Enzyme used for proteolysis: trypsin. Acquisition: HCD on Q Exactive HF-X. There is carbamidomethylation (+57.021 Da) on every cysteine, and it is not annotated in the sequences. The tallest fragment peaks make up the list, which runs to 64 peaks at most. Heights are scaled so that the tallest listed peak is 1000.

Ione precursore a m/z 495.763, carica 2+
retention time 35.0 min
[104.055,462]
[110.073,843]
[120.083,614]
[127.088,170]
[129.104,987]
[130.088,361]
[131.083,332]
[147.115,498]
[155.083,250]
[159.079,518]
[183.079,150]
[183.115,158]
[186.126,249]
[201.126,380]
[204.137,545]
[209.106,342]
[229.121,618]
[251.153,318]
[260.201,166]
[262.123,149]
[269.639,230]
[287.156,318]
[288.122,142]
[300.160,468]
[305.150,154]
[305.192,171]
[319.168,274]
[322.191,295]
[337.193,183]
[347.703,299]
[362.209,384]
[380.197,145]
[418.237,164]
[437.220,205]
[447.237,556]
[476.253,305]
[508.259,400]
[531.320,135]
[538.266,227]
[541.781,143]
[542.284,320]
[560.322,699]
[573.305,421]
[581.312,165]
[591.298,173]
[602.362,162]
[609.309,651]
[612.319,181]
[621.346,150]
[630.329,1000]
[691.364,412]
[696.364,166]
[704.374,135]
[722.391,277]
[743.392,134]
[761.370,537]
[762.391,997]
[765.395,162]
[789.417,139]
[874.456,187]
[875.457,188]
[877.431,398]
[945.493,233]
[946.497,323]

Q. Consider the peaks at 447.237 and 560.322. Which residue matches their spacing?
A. The spacing comes out at 113.085. That corresponds to leucine or isoleucine (L/I), residue mass 113.084.

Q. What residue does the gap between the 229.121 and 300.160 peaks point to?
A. Observed 71.039, residue mass 71.037, matched to alanine (A).

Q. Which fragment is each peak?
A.
y5: 560.322
b2: 229.121
y4: 447.237
b3: 300.160
immonium M: 104.055
y6: 691.364
y8: 877.431
a2: 201.126

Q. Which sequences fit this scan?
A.
  LDAMIQSGR, probability 0.99

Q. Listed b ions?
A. b2 and b3.

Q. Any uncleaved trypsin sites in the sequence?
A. No site was missed.

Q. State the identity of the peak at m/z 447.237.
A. The peak at m/z 447.237 is assigned to y4, which represents the last 4 residues (QSGR), charge 1+.

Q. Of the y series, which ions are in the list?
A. y4, y5, y6 and y8.